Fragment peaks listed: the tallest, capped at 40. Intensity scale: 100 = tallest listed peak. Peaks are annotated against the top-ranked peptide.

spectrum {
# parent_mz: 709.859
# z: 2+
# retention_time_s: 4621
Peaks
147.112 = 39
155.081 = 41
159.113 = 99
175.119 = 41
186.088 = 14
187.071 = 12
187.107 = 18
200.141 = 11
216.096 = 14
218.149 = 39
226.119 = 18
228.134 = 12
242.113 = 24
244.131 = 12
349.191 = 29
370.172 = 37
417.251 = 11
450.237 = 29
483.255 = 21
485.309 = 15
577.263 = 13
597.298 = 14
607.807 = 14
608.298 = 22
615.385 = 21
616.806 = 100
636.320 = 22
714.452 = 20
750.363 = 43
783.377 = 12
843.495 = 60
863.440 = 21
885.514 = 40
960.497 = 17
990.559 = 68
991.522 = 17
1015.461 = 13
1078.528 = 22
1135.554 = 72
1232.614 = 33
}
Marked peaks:
147.112 → y1 +K
218.149 → y2 +A
349.191 → y3 +M
450.237 → y4 +T
636.320 → y5 +W
750.363 → y6 +N
863.440 → y7 +L
1078.528 → y9 +SQ
1135.554 → y10 +G
1232.614 → y11 +P
616.806 → y11^2
187.107 → b2 +SV
200.141 → y2-H2O
607.807 → y11-H2O^2
608.298 → y11-NH3^2
159.113 → a2
155.081 → int. PG
216.096 → int. SQ
228.134 → int. LN
242.113 → int. PGS
370.172 → int. PGSQ
483.255 → int. PGSQL
597.298 → int. PGSQLN
Assignment: SVPGSQLNWTMAK [0.99]
Mods: none; Formula: C62H99N17O19S; Bonds covered: 10 of 12; Precursor neutral mass: 1417.703 Da
Apparently also in the isolation window: ADDKFEVVVLER/2 at m/z 710.38, with y1 175.119, b2 187.071, b5 577.263, y5 615.385, y6 714.452, y7 843.495, y8 990.559

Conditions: The specimen is from Cupriavidus metallidurans CH34. Sample conditions: medium: Tris-buffered mineral salt medium with sodium gluconate. Protease for the digest: trypsin. Instrument used: Orbitrap Exploris 480. Fragmentation used: HCD.